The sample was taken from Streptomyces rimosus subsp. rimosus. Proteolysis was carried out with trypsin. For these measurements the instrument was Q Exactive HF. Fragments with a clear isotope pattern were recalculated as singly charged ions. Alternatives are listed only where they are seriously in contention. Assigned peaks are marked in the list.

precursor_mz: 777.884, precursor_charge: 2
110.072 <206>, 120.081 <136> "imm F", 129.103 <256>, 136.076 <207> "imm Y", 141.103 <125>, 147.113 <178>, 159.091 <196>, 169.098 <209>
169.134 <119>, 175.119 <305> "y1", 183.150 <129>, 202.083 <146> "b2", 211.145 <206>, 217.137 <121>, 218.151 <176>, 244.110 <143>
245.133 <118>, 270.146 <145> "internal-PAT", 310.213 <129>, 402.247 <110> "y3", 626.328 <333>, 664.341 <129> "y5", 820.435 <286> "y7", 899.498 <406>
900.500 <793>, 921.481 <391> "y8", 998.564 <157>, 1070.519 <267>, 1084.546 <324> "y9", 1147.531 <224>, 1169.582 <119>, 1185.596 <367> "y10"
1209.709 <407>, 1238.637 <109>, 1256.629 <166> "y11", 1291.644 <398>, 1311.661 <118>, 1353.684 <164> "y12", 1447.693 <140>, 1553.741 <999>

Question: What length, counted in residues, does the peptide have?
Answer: Its length is 14 residues.

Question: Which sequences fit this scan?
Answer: SNPATYTGVFDNIR
How sure: 99%

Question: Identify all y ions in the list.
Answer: y1, y3, y5, y7, y8, y9, y10, y11 and y12.

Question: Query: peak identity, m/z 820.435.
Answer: You are looking at y7 at m/z 820.435, which corresponds to the last 7 residues (GVFDNIR), charge 1+.